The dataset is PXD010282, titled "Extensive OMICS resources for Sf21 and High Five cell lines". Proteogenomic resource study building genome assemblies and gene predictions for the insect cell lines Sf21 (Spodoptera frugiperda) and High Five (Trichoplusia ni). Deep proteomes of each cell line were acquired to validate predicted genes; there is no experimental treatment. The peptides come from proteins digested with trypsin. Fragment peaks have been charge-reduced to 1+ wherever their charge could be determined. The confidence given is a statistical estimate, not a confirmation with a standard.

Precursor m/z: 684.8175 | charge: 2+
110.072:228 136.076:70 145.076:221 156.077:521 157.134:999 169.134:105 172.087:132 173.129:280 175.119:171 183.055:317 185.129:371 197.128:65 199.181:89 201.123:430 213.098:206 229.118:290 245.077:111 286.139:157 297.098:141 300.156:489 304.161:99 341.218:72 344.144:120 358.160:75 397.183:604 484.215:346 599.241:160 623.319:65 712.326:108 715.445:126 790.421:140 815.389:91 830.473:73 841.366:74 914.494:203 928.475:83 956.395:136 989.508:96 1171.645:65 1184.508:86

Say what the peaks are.
156.08 → y1 +H
213.10 → y2 +G
397.18 → y4 +PS
484.22 → y5 +S
599.24 → y6 +D
712.33 → y7 +L
841.37 → y8 +E
956.40 → y9 +D
1184.51 → y11 +DL
185.13 → b2 +AI
300.16 → b3 +D
157.13 → a2
201.12 → int(ID-CO)
229.12 → int(ID)
245.08 → int(DE)
344.14 → int(DLD)
358.16 → int(LDE)
110.07 → immonium H

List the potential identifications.
AIDLDELDSPSGH, probability 0.99